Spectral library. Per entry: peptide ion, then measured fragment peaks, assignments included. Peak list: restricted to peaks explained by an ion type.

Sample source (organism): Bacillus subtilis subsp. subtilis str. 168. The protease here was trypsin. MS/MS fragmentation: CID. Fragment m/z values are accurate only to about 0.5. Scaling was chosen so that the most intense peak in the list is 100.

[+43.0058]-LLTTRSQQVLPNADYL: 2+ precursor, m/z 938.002
674.39 5 y6-18
692.40 58 y6
788.50 4 y7-17
805.48 36 y7
843.51 6 b7
904.67 4 y8
971.66 4 b8
1070.66 41 b9
1183.75 100 b10
1184.76 5 b10+i
1247.69 6 y11
Confidence: 85%

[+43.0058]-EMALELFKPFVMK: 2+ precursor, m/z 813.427
278.20 9 y2
304.07 26 b2
375.10 92 b3
376.27 7 b3+i
488.16 54 b4
489.32 7 b4+i
570.23 12 y9^2
603.41 10 y5-18
617.29 69 b5
618.33 13 b5+i
621.35 90 y5
622.41 24 y5+i
626.53 28 y10^2
662.17 28 y11^2
727.69 74 y12^2
730.29 40 b6
749.56 56 y6
750.52 31 y6+i
877.51 9 b7
896.64 100 y7
897.60 33 y7+i
1009.70 67 y8
1010.69 45 y8+i
1120.83 8 y9-18
1138.74 75 y9
1139.75 36 y9+i
1251.88 32 y10
1252.85 20 y10+i
1348.86 7 b11
1479.87 9 b12
Confidence: 90%

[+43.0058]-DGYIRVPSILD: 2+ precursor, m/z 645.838
379.26 14 b3
492.28 20 b4
544.35 70 y5
567.01 16 y10^2
579.45 53 b10^2
636.69 19 prec-18^2
747.42 97 b6
799.53 32 y7
912.77 20 y8
1044.61 100 b9
Confidence: 85%

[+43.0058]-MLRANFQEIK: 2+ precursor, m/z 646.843
260.24 13 a2 or y2
371.35 6 y3-18
487.44 9 a4
515.44 6 b4
517.53 14 y4 or b8^2
560.01 6 y9^2
629.43 46 b5
630.52 7 b5+i
638.06 100 prec-18^2
776.49 14 b6
778.58 5 y6
849.60 10 y7
904.62 18 b7
905.60 11 b7+i
1016.67 10 b8-17
1017.72 7 b8-17+i
1033.66 65 b8
1034.68 32 b8+i
1146.67 35 b9
1147.71 12 b9+i
Confidence: 85%